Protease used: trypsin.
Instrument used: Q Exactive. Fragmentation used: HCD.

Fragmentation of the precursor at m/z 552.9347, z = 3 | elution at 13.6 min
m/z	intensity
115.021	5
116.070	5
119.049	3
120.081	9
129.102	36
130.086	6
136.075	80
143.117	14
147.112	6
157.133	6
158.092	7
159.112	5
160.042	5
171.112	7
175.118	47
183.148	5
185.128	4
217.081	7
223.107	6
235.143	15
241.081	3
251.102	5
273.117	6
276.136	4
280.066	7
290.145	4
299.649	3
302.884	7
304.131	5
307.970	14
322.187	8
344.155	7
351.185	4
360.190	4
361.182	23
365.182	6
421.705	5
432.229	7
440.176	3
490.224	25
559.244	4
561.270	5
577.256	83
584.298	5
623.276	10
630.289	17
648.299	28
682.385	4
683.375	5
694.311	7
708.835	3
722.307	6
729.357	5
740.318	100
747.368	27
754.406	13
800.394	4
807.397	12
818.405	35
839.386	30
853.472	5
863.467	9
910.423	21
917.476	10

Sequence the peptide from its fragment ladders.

Precursor m/z = 552.9347, charge = 3+, neutral mass = 1655.782 Da.

y series, C-terminal end first, starting from the mass of water plus a proton (19.018):
y1 175.118: +156.100 = R
y2 290.145: +115.027 = D
y3 361.182: +71.037 = A
y4 490.224: +129.042 = E
y5 577.256: +87.032 = S
y6 740.318: +163.062 = Y
y7 839.386: +99.068 = V
y8 910.423: +71.037 = A
Remainder from the last y ion to MH+: 746.37 = an unresolved gap

b series from the N-terminal end, starting value H+ (1.007):
b2 276.136: +275.129 = a gap that fits F + Q, or K + M(+15.99) (order open)
b ion 432.229: +156.093 = a gap that fits R, or G + V (order open)
b ion 561.270: +129.041 = tentatively E
b ion 648.299: +87.029 = S
b ion 747.368: +99.069 = V
b ion 818.405: +71.037 = A
b ion 917.476: +99.071 = V

What the steps support is [gap 275.129][gap 156.093][gap 129.041]SVAVYSEADR; they leave the rest open.

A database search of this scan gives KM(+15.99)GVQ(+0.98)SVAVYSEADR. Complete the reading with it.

275.129 = KM(+15.99) (calculated 275.130)
156.093 = GV (calculated 156.090)
129.041 = Q(+0.98) (calculated 129.043)
The whole peptide comes to 1655.782 Da, against 1655.782 measured.

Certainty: confident, 99%
Identified fragments:
ion	m/z
immonium Y	136.075
int(VA-CO)	143.117
y1-NH3+	158.092
int(VA)	171.112
y1+	175.118
int(Q(+0.98)S)	217.081
int(YS-CO)	223.107
int(YS)	251.102
y2-NH3+	273.117
b2+	276.136
y2+	290.145
int(M(+15.99)GV)	304.131
y3-NH3+	344.155
y3+	361.182
b7-H2O++	365.182
b4+	432.229
y4+	490.224
y5-H2O+	559.244
b5+	561.270
y5+	577.256
b6-CH4SO+	584.298
b6-H2O+	630.289
b6+	648.299
b7-CH4SO+	683.375
y6-H2O+	722.307
b7-H2O+	729.357
y6+	740.318
b7+	747.368
b8-CH4SO+	754.406
b8-H2O+	800.394
b8+	818.405
y7+	839.386
b9-CH4SO+	853.472
y8+	910.423
b9+	917.476